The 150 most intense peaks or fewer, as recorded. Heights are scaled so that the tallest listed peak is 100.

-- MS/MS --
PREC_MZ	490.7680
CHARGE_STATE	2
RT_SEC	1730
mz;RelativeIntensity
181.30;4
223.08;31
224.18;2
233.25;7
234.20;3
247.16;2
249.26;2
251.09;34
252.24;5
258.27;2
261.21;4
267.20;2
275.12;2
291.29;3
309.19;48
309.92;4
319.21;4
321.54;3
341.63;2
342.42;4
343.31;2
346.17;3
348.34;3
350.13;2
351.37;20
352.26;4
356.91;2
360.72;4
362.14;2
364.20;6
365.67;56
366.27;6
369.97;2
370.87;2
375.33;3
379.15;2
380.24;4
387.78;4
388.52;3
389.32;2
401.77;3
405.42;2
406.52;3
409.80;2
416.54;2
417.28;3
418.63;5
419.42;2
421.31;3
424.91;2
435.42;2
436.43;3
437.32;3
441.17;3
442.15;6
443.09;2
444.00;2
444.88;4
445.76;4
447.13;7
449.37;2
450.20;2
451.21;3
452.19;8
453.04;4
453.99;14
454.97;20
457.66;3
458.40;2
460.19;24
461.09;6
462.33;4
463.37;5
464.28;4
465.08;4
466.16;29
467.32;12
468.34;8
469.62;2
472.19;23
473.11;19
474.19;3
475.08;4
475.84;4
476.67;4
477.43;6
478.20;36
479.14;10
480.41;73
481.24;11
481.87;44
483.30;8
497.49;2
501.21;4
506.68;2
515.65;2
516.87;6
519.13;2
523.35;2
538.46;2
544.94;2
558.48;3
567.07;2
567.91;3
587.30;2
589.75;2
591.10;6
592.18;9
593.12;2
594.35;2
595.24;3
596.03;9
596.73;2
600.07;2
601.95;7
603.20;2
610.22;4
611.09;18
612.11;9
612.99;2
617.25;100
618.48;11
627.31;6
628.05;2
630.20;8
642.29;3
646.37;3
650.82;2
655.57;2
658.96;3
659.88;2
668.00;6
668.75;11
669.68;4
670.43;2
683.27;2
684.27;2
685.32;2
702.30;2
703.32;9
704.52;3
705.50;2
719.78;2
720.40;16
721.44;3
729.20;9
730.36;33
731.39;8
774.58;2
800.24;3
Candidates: {"SYIHEVAR[Label:13C(6)]": 0.99}
Modifications: a heavy SILAC label on R8; Calculated mass: 979.5183 Da; Mass error: +3.2 ppm; From protein: Unconventional myosin-Id (Myo1d, Q5SYD0); Residues: 738-745; Species: Mus musculus; Order not shown by the fragments: S1-Y2, A7-R8
Assignments: 351.37: y3+; 480.41: y4+; 617.25: y5+; 309.19: y5++; 730.36: y6+; 365.67: y6++; 251.09: b2+; 364.20: b3+; 501.21: b4+; 630.20: b5+; 729.20: b6+; 346.17: b3-H2O+; 483.30: b4-H2O+; 223.08: a2+; 481.87: precursor-H2O++; 352.26: y3+ isotope; 481.24: y4+ isotope; 731.39: y6+ isotope

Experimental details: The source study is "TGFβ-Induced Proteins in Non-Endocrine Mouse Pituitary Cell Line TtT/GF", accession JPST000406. The sample was prepared from Mus musculus. Experimental condition: strain: TtT/GF; material: cultured cells; silac mix: vehicle (light) and SB431542 TGFβ receptor I inhibitor (heavy); fraction: fraction 14. The proteins were cleaved with trypsin. Mass spectrometer: LTQ Orbitrap. MS2 resolution: low (0.5 m/z tolerance).